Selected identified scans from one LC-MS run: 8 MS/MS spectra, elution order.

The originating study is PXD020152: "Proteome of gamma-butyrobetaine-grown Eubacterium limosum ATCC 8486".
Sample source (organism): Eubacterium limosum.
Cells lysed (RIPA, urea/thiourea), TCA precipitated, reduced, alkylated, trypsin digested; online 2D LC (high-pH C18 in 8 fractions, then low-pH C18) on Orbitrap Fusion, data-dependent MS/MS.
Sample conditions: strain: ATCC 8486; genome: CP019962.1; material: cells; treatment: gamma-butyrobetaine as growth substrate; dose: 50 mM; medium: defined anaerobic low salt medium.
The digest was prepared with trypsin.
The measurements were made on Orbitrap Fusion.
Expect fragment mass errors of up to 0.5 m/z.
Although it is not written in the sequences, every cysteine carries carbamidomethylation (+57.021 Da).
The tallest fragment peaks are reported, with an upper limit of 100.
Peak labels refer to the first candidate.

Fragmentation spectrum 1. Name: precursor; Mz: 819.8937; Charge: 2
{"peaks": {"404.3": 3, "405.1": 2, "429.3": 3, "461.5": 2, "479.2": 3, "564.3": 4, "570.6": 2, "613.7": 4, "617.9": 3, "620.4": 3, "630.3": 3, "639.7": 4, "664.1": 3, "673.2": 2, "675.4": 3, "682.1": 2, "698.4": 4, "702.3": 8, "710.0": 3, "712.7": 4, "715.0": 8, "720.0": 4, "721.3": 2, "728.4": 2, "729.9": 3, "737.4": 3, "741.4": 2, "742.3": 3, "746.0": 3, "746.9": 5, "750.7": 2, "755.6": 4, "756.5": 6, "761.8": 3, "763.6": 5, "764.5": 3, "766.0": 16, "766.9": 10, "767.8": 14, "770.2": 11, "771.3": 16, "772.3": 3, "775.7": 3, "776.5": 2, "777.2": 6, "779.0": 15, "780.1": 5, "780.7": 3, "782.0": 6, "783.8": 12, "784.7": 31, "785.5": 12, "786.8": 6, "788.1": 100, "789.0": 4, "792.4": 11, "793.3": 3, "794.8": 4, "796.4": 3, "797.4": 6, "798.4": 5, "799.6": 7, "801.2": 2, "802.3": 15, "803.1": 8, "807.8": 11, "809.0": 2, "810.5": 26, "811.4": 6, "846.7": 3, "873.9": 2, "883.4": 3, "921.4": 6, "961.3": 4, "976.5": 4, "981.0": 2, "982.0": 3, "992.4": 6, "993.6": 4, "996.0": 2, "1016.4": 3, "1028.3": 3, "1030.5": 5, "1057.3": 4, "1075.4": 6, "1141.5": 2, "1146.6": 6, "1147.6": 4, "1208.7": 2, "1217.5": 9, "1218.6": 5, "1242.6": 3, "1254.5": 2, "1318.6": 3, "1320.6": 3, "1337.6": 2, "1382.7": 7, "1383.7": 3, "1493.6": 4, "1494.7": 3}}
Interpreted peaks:
* 564.3 = y5+
* 792.4 = y7+ +EV
* 921.4 = y8+ +E
* 992.4 = y9+ +A
* 1382.7 = y12+ +ENF
* 976.5 = b8+
* 1075.4 = b9+ +V
* 1146.6 = b10+ +A
* 1217.5 = b11+ +A
* 1493.6 = y13-NH3+
* 630.3 = b5-NH3+
* 810.5 = precursor-H2O++
* 793.3 = y7+ iso1
* 993.6 = y9+ iso1
* 1147.6 = b10+ iso1
* 1218.6 = b11+ iso1
* 1383.7 = y12+ iso1
* 1494.7 = y13-NH3+ iso1
Proposed peptide: KQENFAEEVAAQM[Oxidation]K
Probability correct: 99%
Competing matches: nothing close
Modified residues: oxidation on M13
Precursor error: +0.6 ppm
Explained intensity: 18%
Bonds covered: 8 of 13
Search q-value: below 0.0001
Protein match: Elongation factor Ts (tsf, A0AAC9QXP3)
Observed mass: 1637.773 Da
Order not fixed by the main ion series: K1-Q2, E3-F5, Q12-K14

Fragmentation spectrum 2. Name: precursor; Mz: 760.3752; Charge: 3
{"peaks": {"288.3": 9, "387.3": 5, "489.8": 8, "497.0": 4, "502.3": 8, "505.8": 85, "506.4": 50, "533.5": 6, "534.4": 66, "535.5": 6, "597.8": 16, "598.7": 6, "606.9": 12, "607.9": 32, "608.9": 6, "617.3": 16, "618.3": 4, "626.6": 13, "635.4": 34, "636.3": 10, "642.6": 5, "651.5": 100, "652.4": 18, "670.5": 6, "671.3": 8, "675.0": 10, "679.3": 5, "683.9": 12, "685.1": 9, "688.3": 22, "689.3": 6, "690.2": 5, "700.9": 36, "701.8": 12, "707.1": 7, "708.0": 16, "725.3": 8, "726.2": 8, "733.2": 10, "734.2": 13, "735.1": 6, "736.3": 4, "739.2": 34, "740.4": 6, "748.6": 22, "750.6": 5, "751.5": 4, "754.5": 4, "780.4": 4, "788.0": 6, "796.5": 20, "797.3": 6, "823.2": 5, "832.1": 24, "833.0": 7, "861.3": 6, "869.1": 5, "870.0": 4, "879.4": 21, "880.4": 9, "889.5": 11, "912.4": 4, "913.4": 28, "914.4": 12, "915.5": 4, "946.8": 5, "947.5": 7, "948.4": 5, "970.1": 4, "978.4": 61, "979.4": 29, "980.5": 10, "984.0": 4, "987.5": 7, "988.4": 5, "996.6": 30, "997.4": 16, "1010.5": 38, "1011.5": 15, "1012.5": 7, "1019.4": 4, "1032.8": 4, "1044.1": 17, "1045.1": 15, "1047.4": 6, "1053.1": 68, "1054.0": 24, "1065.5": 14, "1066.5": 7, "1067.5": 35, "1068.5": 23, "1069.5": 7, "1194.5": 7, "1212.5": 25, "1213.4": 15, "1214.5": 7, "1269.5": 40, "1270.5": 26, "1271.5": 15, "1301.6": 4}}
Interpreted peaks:
* 288.3 = y2+ +LR
* 387.3 = y3+ +V
* 502.3 = y4+ +D
* 617.3 = y5+ +D
* 688.3 = y6+ +A
* 913.4 = y8+ +PQ
* 1010.5 = y9+ +P
* 505.8 = y9++
* 1067.5 = y10+ +G
* 534.4 = y10++
* 607.9 = y11++ +M[Oxidation]
* 1301.6 = y12+ +S
* 651.5 = y12++
* 700.9 = y13++ +V
* 679.3 = b7+
* 780.4 = b8+ +T
* 879.4 = b9+ +V
* 978.4 = b10+ +V
* 1065.5 = b11+ +S
* 1212.5 = b12+ +M[Oxidation]
* 606.9 = b12++
* 1269.5 = b13+ +G
* 635.4 = b13++
* 683.9 = b14++ +P
* 796.5 = b16++ +PQ
* 832.1 = b17++ +A
* 889.5 = b18++ +D
* 946.8 = b19++ +D
* 996.6 = b20++ +V
* 1053.1 = b21++ +L
* 671.3 = y6-NH3+
* 1194.5 = b12-H2O+
* 597.8 = b12-H2O++
* 1044.1 = b21-H2O++
* 618.3 = y5+ iso1
* 689.3 = y6+ iso1
* 880.4 = b9+ iso1
* 914.4 = y8+ iso1
* 979.4 = b10+ iso1
* 1011.5 = y9+ iso1
* 1066.5 = b11+ iso1
* 1068.5 = y10+ iso1
* 1213.4 = b12+ iso1
* 1270.5 = b13+ iso1
Proposed peptide: DANGAHITVVSM[Oxidation]GPPQADDVLR
Probability correct: 99%
Competing matches: nothing close
Modified residues: oxidation on M12
Precursor error: +1.1 ppm
Explained intensity: 67%
Bonds covered: 14 of 21
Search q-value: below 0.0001
Protein match: Electron transfer flavoprotein small subunit (B2M23_01175, A0AAC9W1U6)
Observed mass: 2278.104 Da
Order not fixed by the main ion series: D1-I7, P15-Q16

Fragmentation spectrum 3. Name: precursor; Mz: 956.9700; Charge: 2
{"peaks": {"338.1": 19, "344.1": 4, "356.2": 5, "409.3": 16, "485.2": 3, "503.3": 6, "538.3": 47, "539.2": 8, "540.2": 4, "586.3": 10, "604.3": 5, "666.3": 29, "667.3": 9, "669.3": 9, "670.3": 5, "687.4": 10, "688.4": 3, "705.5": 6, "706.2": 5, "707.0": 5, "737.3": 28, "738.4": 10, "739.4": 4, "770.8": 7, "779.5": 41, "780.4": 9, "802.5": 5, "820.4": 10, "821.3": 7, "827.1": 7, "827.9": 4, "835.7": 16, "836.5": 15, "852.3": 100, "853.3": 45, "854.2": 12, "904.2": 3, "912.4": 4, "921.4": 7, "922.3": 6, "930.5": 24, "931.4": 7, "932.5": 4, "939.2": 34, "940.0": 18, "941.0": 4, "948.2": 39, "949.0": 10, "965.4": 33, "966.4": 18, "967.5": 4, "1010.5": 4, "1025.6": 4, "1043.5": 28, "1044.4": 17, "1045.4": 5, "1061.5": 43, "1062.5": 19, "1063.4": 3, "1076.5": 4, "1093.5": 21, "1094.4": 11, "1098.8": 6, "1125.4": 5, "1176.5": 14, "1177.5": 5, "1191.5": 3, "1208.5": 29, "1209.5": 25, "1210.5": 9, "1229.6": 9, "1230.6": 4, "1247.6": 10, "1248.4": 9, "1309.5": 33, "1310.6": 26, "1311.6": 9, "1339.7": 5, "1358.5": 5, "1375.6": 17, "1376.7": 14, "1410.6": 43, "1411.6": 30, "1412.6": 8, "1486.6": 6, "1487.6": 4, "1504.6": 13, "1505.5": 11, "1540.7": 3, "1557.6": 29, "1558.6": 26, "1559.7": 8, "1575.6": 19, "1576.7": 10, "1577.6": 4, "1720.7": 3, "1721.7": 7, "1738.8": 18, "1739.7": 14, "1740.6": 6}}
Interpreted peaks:
* 409.3 = y3+ +AYR
* 538.3 = y4+ +E
* 666.3 = y5+ +Q
* 737.3 = y6+ +A
* 852.3 = y7+ +D
* 965.4 = y8+ +I
* 1093.5 = y9+ +Q
* 1208.5 = y10+ +D
* 1309.5 = y11+ +T
* 1410.6 = y12+ +T
* 1557.6 = y13+ +F
* 779.5 = y13++
* 356.2 = b3+ +ELI
* 503.3 = b4+ +F
* 604.3 = b5+ +T
* 820.4 = b7+ +TD
* 1061.5 = b9+ +QI
* 1176.5 = b10+ +D
* 1247.6 = b11+ +A
* 1375.6 = b12+ +Q
* 1504.6 = b13+ +E
* 1575.6 = b14+ +A
* 1738.8 = b15+ +Y
* 1076.5 = y9-NH3+
* 1191.5 = y10-NH3+
* 1540.7 = y13-NH3+
* 485.2 = b4-H2O+
* 586.3 = b5-H2O+
* 687.4 = b6-H2O+
* 802.5 = b7-H2O+
* 930.5 = b8-H2O+
* 1043.5 = b9-H2O+
* 1229.6 = b11-H2O+
* 1358.5 = b12-NH3+
* 1486.6 = b13-H2O+
* 1720.7 = b15-H2O+
* 1721.7 = b15-NH3+
* 338.1 = y2+ or b3-H2O+
* 948.2 = precursor-H2O++
* 539.2 = y4+ iso1
* 667.3 = y5+ iso1
* 688.4 = b6-H2O+ iso1
* 738.4 = y6+ iso1
* 853.3 = y7+ iso1
* 966.4 = y8+ iso1
* 1062.5 = b9+ iso1
* 1094.4 = y9+ iso1
* 1177.5 = b10+ iso1
* 1209.5 = y10+ iso1
* 1248.4 = b11+ iso1
* 1310.6 = y11+ iso1
* 1376.7 = b12+ iso1
* 1411.6 = y12+ iso1
* 1505.5 = b13+ iso1
* 1558.6 = y13+ iso1
* 1576.7 = b14+ iso1
* 1739.7 = b15+ iso1
Proposed peptide: ELIFTTDQIDAQEAYR
Probability correct: 99%
Competing matches: nothing close
Modified residues: none
Precursor error: +2.1 ppm
Explained intensity: 77%
Bonds covered: 13 of 15
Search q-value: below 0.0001
Observed mass: 1911.925 Da
Order not fixed by the main ion series: E1-I3

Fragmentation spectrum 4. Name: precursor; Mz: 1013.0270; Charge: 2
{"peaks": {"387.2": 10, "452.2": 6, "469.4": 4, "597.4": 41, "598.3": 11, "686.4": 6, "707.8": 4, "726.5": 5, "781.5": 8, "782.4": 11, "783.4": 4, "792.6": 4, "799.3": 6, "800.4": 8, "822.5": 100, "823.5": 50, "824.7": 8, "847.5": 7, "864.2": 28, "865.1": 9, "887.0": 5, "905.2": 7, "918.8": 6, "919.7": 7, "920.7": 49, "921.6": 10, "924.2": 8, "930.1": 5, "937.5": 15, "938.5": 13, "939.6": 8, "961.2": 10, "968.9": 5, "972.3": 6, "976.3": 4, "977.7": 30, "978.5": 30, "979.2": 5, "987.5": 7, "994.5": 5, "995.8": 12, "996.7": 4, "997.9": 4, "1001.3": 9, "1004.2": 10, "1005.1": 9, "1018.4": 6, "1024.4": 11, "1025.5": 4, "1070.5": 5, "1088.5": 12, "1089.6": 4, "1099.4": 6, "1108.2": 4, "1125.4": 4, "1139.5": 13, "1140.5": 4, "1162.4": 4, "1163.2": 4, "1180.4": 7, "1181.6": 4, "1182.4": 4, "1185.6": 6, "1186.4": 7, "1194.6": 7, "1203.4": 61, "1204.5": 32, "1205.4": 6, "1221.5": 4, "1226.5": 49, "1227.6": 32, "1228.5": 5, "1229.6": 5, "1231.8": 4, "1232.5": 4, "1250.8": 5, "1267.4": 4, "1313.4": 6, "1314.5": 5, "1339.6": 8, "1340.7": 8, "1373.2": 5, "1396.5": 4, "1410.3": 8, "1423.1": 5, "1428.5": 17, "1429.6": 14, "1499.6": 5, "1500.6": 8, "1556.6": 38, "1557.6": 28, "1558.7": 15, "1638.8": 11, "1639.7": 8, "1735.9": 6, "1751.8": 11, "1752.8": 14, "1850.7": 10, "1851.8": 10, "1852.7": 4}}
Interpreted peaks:
* 387.2 = y3+ +IVR
* 597.4 = y5+ +PL
* 822.5 = y7+ +PQ
* 937.5 = y8+ +D
* 1024.4 = y9+ +S
* 1139.5 = y10+ +D
* 1226.5 = y11+ +S
* 1339.6 = y12+ +I
* 1499.6 = y13+ +C
* 1556.6 = y14+ +G
* 864.2 = y16++ +GI
* 920.7 = y17++ +I
* 686.4 = b7+
* 799.3 = b8+ +I
* 1001.3 = b10+ +SD
* 1088.5 = b11+ +S
* 1203.4 = b12+ +D
* 1428.5 = b14+ +PQ
* 1751.8 = b17+ +PLI
* 1850.7 = b18+ +V
* 452.2 = b5-NH3+
* 782.4 = b8-NH3+
* 1070.5 = b11-H2O+
* 1185.6 = b12-H2O+
* 1186.4 = b12-NH3+
* 1004.2 = precursor-H2O++
* 598.3 = y5+ iso1
* 783.4 = b8-NH3+ iso1
* 823.5 = y7+ iso1
* 1025.5 = y9+ iso1
* 1089.6 = b11+ iso1
* 1140.5 = y10+ iso1
* 1204.5 = b12+ iso1
* 1227.6 = y11+ iso1
* 1340.7 = y12+ iso1
* 1429.6 = b14+ iso1
* 1557.6 = y14+ iso1
* 1752.8 = b17+ iso1
* 1851.8 = b18+ iso1
Proposed peptide: GQIGIGCISDSDPQPLIVR
Probability correct: 99%
Competing matches: nothing close
Modified residues: only the fixed ones
Precursor error: +1.7 ppm
Explained intensity: 64%
Bonds covered: 14 of 18
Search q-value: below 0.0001
Observed mass: 2024.039 Da
Order not fixed by the main ion series: G1-Q2, G4-I5, P13-Q14, P15-L16

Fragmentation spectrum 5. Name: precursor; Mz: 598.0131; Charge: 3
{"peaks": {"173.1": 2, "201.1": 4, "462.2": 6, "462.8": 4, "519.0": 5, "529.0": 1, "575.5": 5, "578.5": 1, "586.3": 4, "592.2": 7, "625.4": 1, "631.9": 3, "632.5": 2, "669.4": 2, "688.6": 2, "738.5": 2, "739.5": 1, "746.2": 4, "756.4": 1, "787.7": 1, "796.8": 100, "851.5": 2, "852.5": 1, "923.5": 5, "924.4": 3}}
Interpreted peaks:
* 923.5 = y8+
* 462.2 = y8++
* 519.0 = y9++ +I
* 575.5 = y10++ +L
* 631.9 = y11++ +L
* 688.6 = y12++ +L
* 746.2 = y13++ +D
* 796.8 = y14++ +T
* 201.1 = b2+ +TV
* 756.4 = b7+
* 173.1 = a2+
* 924.4 = y8+ iso1
Proposed peptide: TVTDLLLIPTDVHNIK
Probability correct: 90%
Competing matches: nothing close
Modified residues: none
Precursor error: +1.8 ppm
Explained intensity: 83%
Bonds covered: 7 of 15
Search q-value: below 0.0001
Observed mass: 1791.017 Da
Order not fixed by the main ion series: T1-V2, P9-K16

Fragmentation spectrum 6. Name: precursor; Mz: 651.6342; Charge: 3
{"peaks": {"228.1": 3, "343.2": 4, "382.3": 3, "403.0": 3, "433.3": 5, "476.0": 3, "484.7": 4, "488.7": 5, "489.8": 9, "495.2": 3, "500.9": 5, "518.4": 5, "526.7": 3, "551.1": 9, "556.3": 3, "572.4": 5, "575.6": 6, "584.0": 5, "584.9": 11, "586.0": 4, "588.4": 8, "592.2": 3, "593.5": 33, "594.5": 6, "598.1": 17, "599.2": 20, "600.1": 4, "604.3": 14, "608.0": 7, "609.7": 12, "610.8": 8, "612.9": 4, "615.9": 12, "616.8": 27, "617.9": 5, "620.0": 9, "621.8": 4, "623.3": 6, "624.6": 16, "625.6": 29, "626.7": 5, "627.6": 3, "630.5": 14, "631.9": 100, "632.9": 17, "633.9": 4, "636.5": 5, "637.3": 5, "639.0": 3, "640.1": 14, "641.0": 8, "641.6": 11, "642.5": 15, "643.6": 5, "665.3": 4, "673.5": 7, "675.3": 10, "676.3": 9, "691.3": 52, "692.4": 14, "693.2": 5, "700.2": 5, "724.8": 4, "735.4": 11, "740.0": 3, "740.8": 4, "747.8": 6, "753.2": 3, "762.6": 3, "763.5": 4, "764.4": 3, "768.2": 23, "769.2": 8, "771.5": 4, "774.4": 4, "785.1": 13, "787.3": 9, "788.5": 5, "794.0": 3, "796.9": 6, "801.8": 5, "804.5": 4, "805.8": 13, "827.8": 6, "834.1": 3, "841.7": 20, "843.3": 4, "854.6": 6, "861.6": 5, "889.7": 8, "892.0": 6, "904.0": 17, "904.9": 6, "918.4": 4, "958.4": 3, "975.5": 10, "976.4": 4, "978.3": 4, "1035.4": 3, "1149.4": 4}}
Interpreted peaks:
* 343.2 = y3+ +PVK
* 604.3 = y5+ +FN
* 691.3 = y6+ +S
* 804.5 = y7+ +I
* 918.4 = y8+ +N
* 975.5 = y9+ +G
* 593.5 = y11++ +PL
* 768.2 = b6+
* 978.3 = b8+ +PL
* 489.8 = b8++
* 1035.4 = b9+ +G
* 1149.4 = b10+ +N
* 631.9 = b11++ +I
* 675.3 = b12++ +S
* 805.8 = b14++ +FN
* 904.0 = b16++ +PV
* 692.4 = y6+ iso1
* 769.2 = b6+ iso1
* 976.4 = y9+ iso1
Proposed peptide: MCMNACPLGNISFNPVK
Probability correct: 99%
Competing matches: nothing close
Modified residues: only the fixed ones
Precursor error: +1.6 ppm
Explained intensity: 36%
Bonds covered: 8 of 16
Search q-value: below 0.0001
Observed mass: 1951.881 Da
Order not fixed by the main ion series: M1-C6, P7-L8, F13-N14, P15-V16

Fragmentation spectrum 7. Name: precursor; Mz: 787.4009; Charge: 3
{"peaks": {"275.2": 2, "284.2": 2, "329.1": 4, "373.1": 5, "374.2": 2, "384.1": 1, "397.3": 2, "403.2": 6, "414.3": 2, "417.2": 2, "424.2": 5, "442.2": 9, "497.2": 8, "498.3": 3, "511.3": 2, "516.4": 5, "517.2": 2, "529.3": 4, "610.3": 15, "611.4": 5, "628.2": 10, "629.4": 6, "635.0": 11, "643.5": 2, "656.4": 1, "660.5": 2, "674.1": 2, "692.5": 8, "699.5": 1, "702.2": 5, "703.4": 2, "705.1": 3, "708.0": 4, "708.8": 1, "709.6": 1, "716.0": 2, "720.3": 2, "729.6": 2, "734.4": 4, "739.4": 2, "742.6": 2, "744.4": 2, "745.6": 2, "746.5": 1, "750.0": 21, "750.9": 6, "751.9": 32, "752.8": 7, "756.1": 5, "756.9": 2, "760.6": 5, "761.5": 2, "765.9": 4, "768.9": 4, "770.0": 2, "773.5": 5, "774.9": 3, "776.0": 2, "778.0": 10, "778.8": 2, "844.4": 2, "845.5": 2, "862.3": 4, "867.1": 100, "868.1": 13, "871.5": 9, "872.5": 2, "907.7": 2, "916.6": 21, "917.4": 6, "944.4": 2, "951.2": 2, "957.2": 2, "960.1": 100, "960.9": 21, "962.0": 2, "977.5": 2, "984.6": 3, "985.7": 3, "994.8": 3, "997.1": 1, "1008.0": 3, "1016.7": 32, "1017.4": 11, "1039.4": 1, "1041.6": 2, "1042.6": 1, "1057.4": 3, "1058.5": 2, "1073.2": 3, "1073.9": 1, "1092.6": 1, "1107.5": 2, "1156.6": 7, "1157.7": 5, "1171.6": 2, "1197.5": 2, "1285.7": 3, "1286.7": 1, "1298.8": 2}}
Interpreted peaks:
* 373.1 = y3+ +PEK
* 702.2 = y6+ +DVD
* 635.0 = y11++
* 692.5 = y12++ +D
* 750.0 = y13++ +D
* 867.1 = y15++ +YA
* 916.6 = y16++ +V
* 960.1 = y17++ +S
* 1016.7 = y18++ +I
* 1073.2 = y19++ +L
* 329.1 = b4+
* 442.2 = b5+ +I
* 529.3 = b6+ +S
* 628.2 = b7+ +V
* 765.9 = b15++
* 424.2 = b5-H2O+
* 610.3 = b7-H2O+
* 773.5 = b8-H2O+
* 611.4 = b7-H2O+ iso1
* 703.4 = y6+ iso1
Proposed peptide: GSALISVYADDPDLLKDVDPEK
Probability correct: 99%
Competing matches: nothing close
Modified residues: none
Precursor error: +0.6 ppm
Explained intensity: 56%
Bonds covered: 11 of 21
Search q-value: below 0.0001
Observed mass: 2359.181 Da
Order not fixed by the main ion series: G1-A3, Y8-A9, P12-L15, D17-D19, P20-K22

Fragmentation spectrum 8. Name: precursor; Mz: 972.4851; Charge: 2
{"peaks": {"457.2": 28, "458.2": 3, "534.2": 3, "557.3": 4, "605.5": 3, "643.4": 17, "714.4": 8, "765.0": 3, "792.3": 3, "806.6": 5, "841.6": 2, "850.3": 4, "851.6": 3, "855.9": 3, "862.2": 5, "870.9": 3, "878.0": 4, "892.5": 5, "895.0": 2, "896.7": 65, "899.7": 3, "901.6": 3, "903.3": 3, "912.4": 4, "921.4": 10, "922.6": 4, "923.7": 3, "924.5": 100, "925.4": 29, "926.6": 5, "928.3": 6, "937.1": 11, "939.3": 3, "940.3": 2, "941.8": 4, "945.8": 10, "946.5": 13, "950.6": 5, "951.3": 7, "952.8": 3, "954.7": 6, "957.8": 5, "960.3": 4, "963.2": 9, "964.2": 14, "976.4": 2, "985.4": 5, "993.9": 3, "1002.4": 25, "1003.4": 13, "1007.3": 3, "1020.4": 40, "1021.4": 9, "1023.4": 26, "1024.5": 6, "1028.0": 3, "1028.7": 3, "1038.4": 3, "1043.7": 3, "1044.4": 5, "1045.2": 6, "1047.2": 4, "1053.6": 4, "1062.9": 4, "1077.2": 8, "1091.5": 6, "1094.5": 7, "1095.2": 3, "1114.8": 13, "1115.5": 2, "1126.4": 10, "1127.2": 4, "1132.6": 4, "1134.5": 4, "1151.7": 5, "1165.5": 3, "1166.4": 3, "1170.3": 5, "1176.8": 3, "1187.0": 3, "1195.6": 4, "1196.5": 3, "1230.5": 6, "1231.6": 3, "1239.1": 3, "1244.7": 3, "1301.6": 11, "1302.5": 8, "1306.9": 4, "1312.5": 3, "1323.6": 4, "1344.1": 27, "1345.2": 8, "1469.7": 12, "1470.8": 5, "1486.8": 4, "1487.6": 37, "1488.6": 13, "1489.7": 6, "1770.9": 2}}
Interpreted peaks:
* 457.2 = y4+
* 643.4 = y5+ +W
* 714.4 = y6+ +A
* 924.5 = y8+ +PL
* 1023.4 = y9+ +V
* 1195.6 = y11+ +TA
* 1323.6 = y12+ +Q
* 534.2 = b5+
* 850.3 = b8+ +SQT
* 921.4 = b9+ +A
* 1020.4 = b10+ +V
* 1230.5 = b12+ +PL
* 1301.6 = b13+ +A
* 1487.6 = b14+ +W
* 903.3 = b9-H2O+
* 1002.4 = b10-H2O+
* 1469.7 = b14-H2O+
* 964.2 = precursor-NH3++
* 458.2 = y4+ iso1
* 922.6 = b9+ iso1
* 925.4 = y8+ iso1
* 1021.4 = b10+ iso1
* 1024.5 = y9+ iso1
* 1196.5 = y11+ iso1
* 1231.6 = b12+ iso1
* 1302.5 = b13+ iso1
* 1488.6 = b14+ iso1
Proposed peptide: DFVDGSQTAVPLAWPANR
Probability correct: 99%
Competing matches: nothing close
Modified residues: none
Precursor error: +1.0 ppm
Explained intensity: 50%
Bonds covered: 9 of 17
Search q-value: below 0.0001
Observed mass: 1942.956 Da
Order not fixed by the main ion series: D1-G5, P11-L12, P15-R18